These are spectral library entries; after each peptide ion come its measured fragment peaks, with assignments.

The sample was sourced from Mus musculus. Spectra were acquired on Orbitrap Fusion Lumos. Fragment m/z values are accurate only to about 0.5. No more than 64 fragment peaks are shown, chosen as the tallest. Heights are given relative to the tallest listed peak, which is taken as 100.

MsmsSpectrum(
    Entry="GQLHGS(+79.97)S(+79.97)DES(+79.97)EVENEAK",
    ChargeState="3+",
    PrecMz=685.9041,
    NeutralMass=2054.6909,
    mass_to_charge=[129.1, 130.1, 136.1, 147.1, 152.0, 153.0, 169.0, 186.1, 199.1, 218.1, 226.1, 244.1, 312.0, 329.1, 330.1, 334.6, 341.2, 365.2, 373.2, 374.3, 408.2, 409.1, 410.1, 432.2, 436.0, 444.2, 448.0, 458.2, 461.1, 463.5, 472.7, 493.1, 501.9, 509.0, 514.4, 515.6, 523.2, 523.9, 537.4, 543.2, 561.2, 563.4, 571.2, 572.2, 573.0, 576.3, 577.5, 582.2, 588.1, 590.2, 591.3, 606.4, 629.0, 637.5, 646.1, 689.3, 690.2, 703.3, 723.3, 746.2, 801.3, 836.3, 864.5, 933.4],
    height=[9, 5, 25, 11, 20, 5, 7, 12, 6, 16, 7, 11, 5, 9, 5, 6, 16, 6, 8, 5, 5, 4, 7, 4, 8, 6, 5, 5, 13, 4, 8, 8, 21, 5, 10, 11, 15, 10, 11, 6, 5, 4, 19, 13, 6, 5, 4, 11, 8, 28, 10, 6, 8, 100, 6, 20, 7, 8, 5, 9, 7, 7, 5, 15],
    annotation=["y1-H2O+", "", "", "y1+", "", "", "b2-NH3+", "b2+", "", "y2+", "", "", "", "y3-H2O+", "", "", "", "b7-H3PO4++", "", "", "a4+", "", "", "", "", "", "", "", "y4+", "", "", "", "", "", "", "", "", "", "", "", "", "", "", "", "", "", "", "", "", "y5+", "y5+ isotope", "", "", "b16+++", "", "y6+", "y6+ isotope", "", "", "", "y7-NH3+", "", "", ""]
)
Reliability: 99%

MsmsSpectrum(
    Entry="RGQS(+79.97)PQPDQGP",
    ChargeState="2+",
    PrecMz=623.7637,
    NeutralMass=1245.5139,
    mass_to_charge=[136.1, 157.3, 173.1, 175.1, 213.1, 226.0, 330.1, 341.2, 342.2, 344.2, 384.9, 395.3, 398.1, 411.2, 412.0, 438.3, 454.4, 459.5, 461.5, 466.0, 467.8, 470.0, 471.8, 475.1, 476.3, 478.2, 479.7, 480.7, 481.7, 486.2, 487.5, 489.7, 490.5, 491.7, 494.9, 496.4, 499.3, 500.7, 501.6, 502.8, 505.0, 506.1, 507.4, 508.5, 510.0, 513.3, 514.2, 520.7, 525.3, 526.7, 546.5, 554.1, 557.3, 559.3, 566.0, 574.0, 574.9, 606.1, 608.2, 609.3, 636.2, 734.2, 735.2, 848.3],
    height=[50, 18, 100, 27, 24, 19, 23, 27, 17, 19, 25, 27, 17, 51, 19, 19, 29, 27, 22, 27, 29, 20, 17, 17, 38, 17, 27, 31, 20, 28, 20, 23, 25, 25, 41, 53, 23, 17, 41, 21, 39, 21, 19, 18, 19, 34, 20, 16, 68, 35, 18, 20, 22, 23, 26, 21, 26, 27, 27, 24, 69, 37, 25, 37],
    annotation=["", "", "y2+", "", "", "", "", "", "", "", "", "", "y4-H2O+", "b4-H3PO4+", "b4-H3PO4+ isotope", "", "", "", "", "", "", "", "", "", "", "", "", "", "", "", "", "", "", "", "", "", "", "", "", "", "", "", "", "", "", "y5+", "", "", "", "", "", "", "", "", "", "", "parent-H3PO4++", "b5+", "", "", "b6-H3PO4+", "b6+", "", "b8-H3PO4+"]
)
Reliability: 99%

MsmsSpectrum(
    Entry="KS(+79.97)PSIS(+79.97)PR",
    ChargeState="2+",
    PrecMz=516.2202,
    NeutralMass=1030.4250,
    mass_to_charge=[129.1, 130.1, 136.0, 147.1, 151.0, 152.0, 153.1, 167.0, 175.0, 181.1, 195.1, 198.1, 199.0, 208.1, 255.1, 272.1, 273.1, 287.2, 296.1, 297.1, 328.2, 341.1, 344.2, 345.5, 352.4, 354.3, 367.1, 368.1, 369.0, 373.6, 375.9, 382.0, 393.0, 401.4, 403.3, 408.4, 409.5, 410.3, 418.4, 419.5, 420.8, 426.4, 427.3, 435.1, 454.1, 456.2, 458.4, 459.1, 467.2, 473.6, 541.1, 564.3, 638.3, 639.3, 653.3, 662.1, 690.5, 707.3, 708.3, 725.3, 735.3, 736.3, 805.2, 847.2],
    height=[82, 13, 10, 7, 6, 12, 12, 14, 15, 11, 9, 50, 7, 11, 7, 100, 13, 7, 21, 7, 7, 8, 6, 10, 9, 17, 7, 9, 9, 7, 9, 8, 7, 9, 12, 6, 20, 8, 81, 6, 9, 6, 12, 7, 12, 6, 8, 7, 41, 7, 12, 18, 88, 26, 11, 7, 6, 48, 15, 8, 19, 23, 13, 11],
    annotation=["", "", "", "", "", "", "", "", "y1+", "", "", "b2-H3PO4+", "", "", "y2-NH3+", "y2+", "", "", "b2+", "", "", "", "", "", "", "", "", "", "", "", "", "", "b3+", "", "y7-H3PO4++", "", "", "", "", "", "", "", "", "", "", "", "", "", "parent-H3PO4++", "", "", "", "y6-H3PO4+", "y5+", "", "b6-H3PO4+", "", "", "", "", "", "y6+", "y7-H3PO4+", ""]
)
Reliability: 98%

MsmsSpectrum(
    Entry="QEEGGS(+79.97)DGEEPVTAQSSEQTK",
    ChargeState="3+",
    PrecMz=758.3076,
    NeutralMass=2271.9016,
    mass_to_charge=[129.1, 136.1, 152.1, 169.1, 187.1, 197.1, 212.0, 213.1, 241.0, 248.2, 254.0, 280.1, 281.0, 284.0, 298.2, 299.1, 341.1, 358.2, 376.2, 387.1, 409.3, 410.1, 427.1, 439.2, 449.1, 468.0, 482.7, 485.2, 497.1, 521.3, 539.9, 542.0, 557.2, 578.3, 592.3, 596.1, 614.2, 615.0, 621.3, 623.2, 636.0, 639.2, 661.4, 662.2, 667.3, 679.3, 680.2, 701.1, 719.3, 725.1, 790.3, 807.3, 853.2, 854.2, 871.3, 878.3, 934.4, 979.4, 980.4, 982.3, 1000.2, 1001.3, 1175.5, 1176.5],
    height=[36, 67, 36, 100, 28, 42, 34, 53, 31, 30, 30, 62, 30, 42, 49, 36, 40, 74, 37, 44, 32, 37, 47, 30, 27, 32, 33, 27, 33, 33, 30, 29, 32, 28, 50, 30, 34, 27, 95, 70, 32, 71, 28, 27, 31, 57, 38, 44, 91, 26, 30, 53, 32, 27, 26, 53, 47, 64, 39, 34, 27, 26, 41, 28],
    annotation=["y1-H2O+", "", "", "", "", "", "", "", "", "y2+", "", "", "", "", "", "", "", "", "y3+", "b3+", "", "", "", "", "", "", "", "b9++", "", "", "y10++", "", "", "", "y5+", "", "", "", "", "", "", "", "", "", "", "y6+", "", "", "", "", "", "y7+", "", "", "b9-H3PO4+", "y8+", "", "y9+", "y9+ isotope", "", "b10-H3PO4+", "", "y11+", "y11+ isotope"]
)
Reliability: 98%